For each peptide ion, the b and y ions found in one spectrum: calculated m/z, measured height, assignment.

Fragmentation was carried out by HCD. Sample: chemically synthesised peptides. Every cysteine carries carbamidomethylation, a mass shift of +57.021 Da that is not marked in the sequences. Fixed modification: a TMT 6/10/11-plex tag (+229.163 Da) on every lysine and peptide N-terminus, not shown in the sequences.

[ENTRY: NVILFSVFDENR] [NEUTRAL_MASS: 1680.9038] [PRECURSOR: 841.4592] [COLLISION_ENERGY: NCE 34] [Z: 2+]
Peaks
(175.119,0.340) <y1+>
(289.162,0.570) <y2+>
(344.213,0.720) <b1+>
(418.204,1.000) <y3+>
(443.282,0.900) <b2+>
(533.231,0.070) <y4+>
(556.366,0.860) <b3+>
(669.450,0.620) <b4+>
(680.300,0.110) <y5+>
(779.368,0.090) <y6+>
(816.518,0.310) <b5+>
(866.400,0.240) <y7+>
(903.550,0.220) <b6+>
(1002.619,0.100) <b7+>
(1013.469,0.240) <y8+>
(1126.553,0.350) <y9+>
(1149.687,0.030) <b8+>
(1239.637,0.320) <y10+>
(1264.714,0.200) <b9+>
(1338.705,0.110) <y11+>
(1393.756,0.050) <b10+>
(1507.799,0.050) <b11+>
END

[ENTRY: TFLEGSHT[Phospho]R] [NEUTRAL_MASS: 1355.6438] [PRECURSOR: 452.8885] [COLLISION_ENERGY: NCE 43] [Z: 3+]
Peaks
(175.119,0.250) <y1+>
(247.100,0.020) <y3++>
(331.218,0.860) <b1+>
(478.286,1.000) <b2+>
(591.370,0.240) <b3+>
(720.413,0.040) <b4+>
(777.434,0.030) <b5+>
END

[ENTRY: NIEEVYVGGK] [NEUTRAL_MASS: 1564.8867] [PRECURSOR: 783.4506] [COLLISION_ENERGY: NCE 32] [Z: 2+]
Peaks
(344.213,0.590) <b1+>
(376.276,1.000) <y1+>
(433.297,0.250) <y2+>
(457.297,0.310) <b2+>
(490.319,0.940) <y3+>
(586.340,0.360) <b3+>
(589.387,0.440) <y4+>
(715.382,0.630) <b4+>
(752.450,0.630) <y5+>
(814.451,0.690) <b5+>
(851.519,0.390) <y6+>
(977.514,0.430) <b6+>
(980.561,0.250) <y7+>
(1076.583,0.460) <b7+>
(1109.604,0.310) <y8+>
(1133.604,0.130) <b8+>
(1190.625,0.170) <b9+>
(1222.688,0.170) <y9+>
END

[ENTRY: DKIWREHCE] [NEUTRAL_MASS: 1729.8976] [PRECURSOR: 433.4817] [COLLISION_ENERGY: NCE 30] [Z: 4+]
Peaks
(148.060,0.060) <y1+>
(308.091,0.120) <y2+>
(345.197,0.020) <b1+>
(351.731,0.040) <b2++>
(386.578,0.030) <b5+++>
(408.273,0.040) <b3++>
(429.592,0.130) <b6+++>
(462.910,0.010) <y8+++>
(475.279,1.000) <b7+++>
(528.622,0.110) <b8+++>
(643.885,0.020) <b6++>
END

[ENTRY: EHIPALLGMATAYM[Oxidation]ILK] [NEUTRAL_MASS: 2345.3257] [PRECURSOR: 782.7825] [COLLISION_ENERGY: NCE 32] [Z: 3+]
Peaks
(305.182,0.060) <b3++>
(353.708,0.100) <b4++>
(359.213,0.040) <b1+>
(376.276,0.670) <y1+>
(389.226,0.740) <b5++>
(445.768,0.530) <b6++>
(456.775,0.020) <y5++>
(489.360,0.610) <y2+>
(496.272,0.250) <b2+>
(502.311,0.210) <b7++>
(530.821,1.000) <b8++>
(596.341,0.170) <b9++>
(602.444,0.400) <y3+>
(609.356,0.730) <b3+>
(631.860,0.180) <b10++>
(682.384,0.070) <b11++>
(717.902,0.040) <b12++>
(749.479,0.180) <y4+>
(777.446,0.160) <b5+>
(785.451,0.020) <y12++>
(799.434,0.030) <b13++>
(872.952,0.020) <b14++>
(890.530,0.210) <b6+>
(912.543,0.230) <y5+>
(983.580,0.090) <y6+>
(1003.614,0.140) <b7+>
(1060.635,0.140) <b8+>
(1084.627,0.100) <y7+>
(1155.665,0.050) <y8+>
(1191.676,0.070) <b9+>
(1262.713,0.050) <b10+>
(1343.726,0.030) <y10+>
(1363.760,0.010) <b11+>
(1434.798,0.020) <b12+>
END

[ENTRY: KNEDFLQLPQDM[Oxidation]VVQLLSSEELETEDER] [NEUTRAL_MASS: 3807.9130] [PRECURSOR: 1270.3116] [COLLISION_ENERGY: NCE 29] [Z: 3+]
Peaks
(175.119,0.091) <y1+>
(304.162,0.333) <y2+>
(419.188,0.091) <y3+>
(473.274,0.273) <b4++>
(546.808,0.061) <b5++>
(548.231,0.061) <y4+>
(587.428,0.061) <b1+>
(603.350,0.151) <b6++>
(649.279,0.242) <y5+>
(667.379,0.970) <b7++>
(723.922,1.000) <b8++>
(778.321,0.182) <y6+>
(836.477,0.091) <b10++>
(891.405,0.182) <y7+>
(893.991,0.364) <b11++>
(945.541,0.151) <b4+>
(967.508,0.273) <b12++>
(1017.043,0.333) <b13++>
(1020.448,0.121) <y8+>
(1066.577,0.333) <b14++>
(1092.609,0.061) <b5+>
(1130.606,0.333) <b15++>
(1149.491,0.151) <y9+>
(1182.050,0.242) <y20++>
(1187.148,0.212) <b16++>
(1205.693,0.182) <b6+>
(1236.523,0.303) <y10+>
(1238.592,0.121) <y21++>
(1243.690,0.182) <b17++>
(1287.206,0.030) <b18++>
(1323.555,0.758) <y11+>
(1333.752,0.515) <b7+>
(1436.639,0.485) <y12+>
(1446.836,0.970) <b8+>
(1549.723,0.242) <y13+>
(1671.947,0.030) <b10+>
(1677.781,0.242) <y14+>
(1776.850,0.151) <y15+>
(1875.918,0.030) <y16+>
END

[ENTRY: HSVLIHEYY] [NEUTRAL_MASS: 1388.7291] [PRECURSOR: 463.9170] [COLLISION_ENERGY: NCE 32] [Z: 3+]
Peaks
(182.081,0.320) <y1+>
(184.118,0.140) <b1++>
(227.634,0.170) <b2++>
(277.168,0.070) <b3++>
(333.710,0.150) <b4++>
(345.145,0.110) <y2+>
(367.229,0.380) <b1+>
(390.252,0.070) <b5++>
(454.261,0.480) <b2+>
(458.782,0.430) <b6++>
(523.303,0.390) <b7++>
(553.330,0.350) <b3+>
(604.835,0.020) <b8++>
(611.246,0.140) <y4+>
(666.414,0.770) <b4+>
(724.330,0.050) <y5+>
(779.498,1.000) <b5+>
(837.414,0.080) <y6+>
END

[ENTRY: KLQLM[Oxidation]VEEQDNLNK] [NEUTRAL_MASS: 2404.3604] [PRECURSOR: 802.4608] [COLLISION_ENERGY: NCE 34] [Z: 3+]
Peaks
(294.218,0.090) <b1++>
(350.760,0.160) <b2++>
(376.276,0.560) <y1+>
(414.789,0.920) <b3++>
(471.331,0.850) <b4++>
(480.769,0.040) <y6++>
(490.319,1.000) <y2+>
(544.849,0.780) <b5++>
(587.428,0.200) <b1+>
(594.383,0.350) <b6++>
(603.403,0.390) <y3+>
(658.904,0.530) <b7++>
(717.446,0.610) <y4+>
(723.426,0.380) <b8++>
(787.455,0.160) <b9++>
(828.571,0.190) <b3+>
(832.473,0.470) <y5+>
(844.968,0.140) <b10++>
(901.990,0.110) <b11++>
(941.655,0.160) <b4+>
(960.531,0.230) <y6+>
(1015.553,0.040) <b13++>
(1088.690,0.050) <b5+>
(1089.574,0.210) <y7+>
(1218.616,0.120) <y8+>
(1317.685,0.050) <y9+>
END

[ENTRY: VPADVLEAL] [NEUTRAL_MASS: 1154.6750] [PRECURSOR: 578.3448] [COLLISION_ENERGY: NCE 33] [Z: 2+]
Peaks
(132.102,0.120) <y1+>
(203.139,0.150) <y2+>
(329.239,0.100) <b1+>
(332.182,0.010) <y3+>
(497.328,0.010) <b3+>
(612.355,0.470) <b4+>
(711.424,1.000) <b5+>
(824.508,0.230) <b6+>
(953.551,0.140) <b7+>
(1024.588,0.020) <b8+>
END

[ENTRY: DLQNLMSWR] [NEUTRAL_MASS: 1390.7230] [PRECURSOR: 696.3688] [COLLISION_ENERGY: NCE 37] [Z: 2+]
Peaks
(175.119,0.760) <y1+>
(345.197,0.830) <b1+>
(361.198,0.150) <y2+>
(448.230,0.150) <y3+>
(458.281,0.300) <b2+>
(579.271,0.140) <y4+>
(586.340,0.450) <b3+>
(692.355,0.140) <y5+>
(700.383,1.000) <b4+>
(806.398,0.200) <y6+>
(813.467,0.720) <b5+>
(934.456,0.220) <y7+>
(944.507,0.370) <b6+>
(1031.539,0.280) <b7+>
(1047.540,0.750) <y8+>
END

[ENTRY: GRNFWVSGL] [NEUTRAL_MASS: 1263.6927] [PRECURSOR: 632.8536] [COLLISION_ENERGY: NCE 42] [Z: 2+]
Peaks
(132.102,0.500) <y1+>
(189.123,0.579) <y2+>
(276.155,0.211) <y3+>
(287.192,0.053) <b1+>
(352.706,0.579) <b4++>
(443.293,0.132) <b2+>
(445.745,1.000) <b5++>
(495.280,0.329) <b6++>
(538.796,0.158) <b7++>
(557.336,0.118) <b3+>
(561.303,0.013) <y5+>
(567.306,0.132) <b8++>
(704.404,0.263) <b4+>
(708.372,0.026) <y6+>
(890.483,0.290) <b5+>
(978.516,0.026) <y8+>
(989.552,0.039) <b6+>
(1133.605,0.013) <b8+>
END

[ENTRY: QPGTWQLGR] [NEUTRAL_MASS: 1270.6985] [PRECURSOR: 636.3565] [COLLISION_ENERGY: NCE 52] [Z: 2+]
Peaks
(175.119,0.550) <y1+>
(232.140,0.160) <y2+>
(345.224,0.120) <y3+>
(358.229,1.000) <b1+>
(455.282,0.050) <b2+>
(473.283,0.050) <y4+>
(512.303,0.160) <b3+>
(613.351,0.210) <b4+>
(659.362,0.050) <y5+>
(760.410,0.020) <y6+>
(799.430,0.020) <b5+>
(817.432,0.030) <y7+>
(914.484,0.070) <y8+>
END